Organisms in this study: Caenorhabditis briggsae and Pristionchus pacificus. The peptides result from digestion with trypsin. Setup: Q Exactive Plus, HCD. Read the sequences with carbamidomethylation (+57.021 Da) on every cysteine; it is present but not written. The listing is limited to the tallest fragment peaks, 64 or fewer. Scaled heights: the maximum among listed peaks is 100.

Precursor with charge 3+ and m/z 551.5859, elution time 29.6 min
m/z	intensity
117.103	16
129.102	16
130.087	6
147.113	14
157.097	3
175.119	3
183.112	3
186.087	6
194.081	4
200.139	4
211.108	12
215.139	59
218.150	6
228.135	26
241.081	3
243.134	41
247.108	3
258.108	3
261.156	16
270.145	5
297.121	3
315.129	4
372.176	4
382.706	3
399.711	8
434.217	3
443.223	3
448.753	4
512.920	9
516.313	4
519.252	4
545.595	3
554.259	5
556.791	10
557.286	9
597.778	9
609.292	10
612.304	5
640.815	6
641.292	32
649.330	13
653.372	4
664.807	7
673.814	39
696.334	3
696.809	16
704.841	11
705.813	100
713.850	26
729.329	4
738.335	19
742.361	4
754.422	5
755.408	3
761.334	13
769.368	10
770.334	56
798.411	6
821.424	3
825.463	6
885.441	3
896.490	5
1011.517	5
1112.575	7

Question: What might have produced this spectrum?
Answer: {"LEESSGRLEEM(+15.99)DGGK": "99%"}

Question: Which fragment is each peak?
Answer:
m/z 129.102: y1-H2O
m/z 130.087: y1-NH3
m/z 147.113: y1
m/z 215.139: a2
m/z 243.134: b2
m/z 261.156: y3
m/z 372.176: b3
m/z 554.259: y10²⁺
m/z 597.778: y11²⁺
m/z 609.292: y12-CH4SO²⁺
m/z 641.292: y12²⁺
m/z 673.814: y13-CH4SO²⁺
m/z 696.809: b12²⁺
m/z 705.813: y13²⁺
m/z 738.335: y14-CH4SO²⁺
m/z 761.334: y14-H2O²⁺
m/z 770.334: y14²⁺
Probable co-eluting peptide: VQEGQTDAATHNALAK/3 at m/z 551.94, with y2 218.150, b2 228.135, y5 516.313, y6 653.372, y7 754.422, y8 825.463, y9 896.490, y10 1011.517, y11 1112.575